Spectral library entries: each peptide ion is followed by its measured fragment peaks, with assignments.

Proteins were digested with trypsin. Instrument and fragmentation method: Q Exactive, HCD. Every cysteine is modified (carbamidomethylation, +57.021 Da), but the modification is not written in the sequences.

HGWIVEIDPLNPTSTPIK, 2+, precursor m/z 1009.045
110.071, 39 "imm H"
147.113, 13 "y_1"
192.456, 10
195.088, 100 "b_2"
232.838, 13
244.107, 11 "internal-GW"
357.191, 10 "internal-GWI"
357.248, 48 "y_3"
363.155, 34 "b_3-H2O"
381.165, 86 "b_3"
381.674, 12
458.297, 14 "y_4"
466.255, 14 "a_4"
494.247, 42 "b_4"
532.513, 10
593.317, 23 "b_5"
722.356, 32 "b_6"
743.422, 48 "y_7"
950.467, 34 "b_8"
1000.550, 16
1050.871, 12
1067.607, 80 "y_10"
1106.846, 11
1182.627, 31 "y_11"
1183.614, 14
1257.622, 13 "b_11-NH3"
1274.650, 22 "b_11"
1295.716, 11 "y_12"
1424.749, 18 "y_13"
1523.810, 17 "y_14"
1524.836, 20
1657.610, 11
Estimated confidence: high, 99%